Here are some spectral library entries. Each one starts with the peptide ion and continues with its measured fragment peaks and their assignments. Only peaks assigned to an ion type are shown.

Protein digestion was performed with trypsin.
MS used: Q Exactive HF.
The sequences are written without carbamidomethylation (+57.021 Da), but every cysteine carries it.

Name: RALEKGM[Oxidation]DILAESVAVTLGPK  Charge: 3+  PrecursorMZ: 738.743
157.13,"5.5" [int AL-CO]
185.13,"7.2" [int AL]
201.12,"11.2" [int VT]
226.15,"5.5" [y2-H2O]
244.16,"18.9" [y2]
301.19,"49.1" [y3]
313.23,"3.5" [a3]
320.09,"11.9" [int GM[Oxidation]D]
341.23,"17.0" [b3]
401.72,"25.9" [b7²⁺]
414.27,"25.4" [y4]
442.28,"6.2" [a4]
450.22,"8.6" [b8-H2O²⁺]
459.23,"54.8" [b8²⁺]
470.27,"48.5" [b4]
506.76,"11.8" [b9-H2O²⁺]
515.32,"42.5" [y5]
515.77,"38.9" [b9²⁺]
572.31,"11.1" [b10²⁺]
598.37,"17.1" [b5]
607.83,"8.5" [b11²⁺]
614.39,"20.2" [y6]
655.38,"6.1" [b6]
685.42,"64.2" [y7]
715.87,"6.4" [b13²⁺]
784.49,"27.3" [y8]
802.43,"7.4" [b7]
853.46,"9.0" [b8-CH4SO]
871.52,"54.7" [y9]
899.44,"8.7" [b8-H2O]
917.45,"18.0" [b8]
966.54,"7.8" [b9-CH4SO]
982.55,"5.9" [y10-H2O]
1000.56,"56.7" [y10]
1030.53,"5.7" [b9]
1053.60,"6.1" [y11-H2O]
1071.60,"100.0" [y11]
1184.69,"47.2" [y12]
Chance of being right: 99%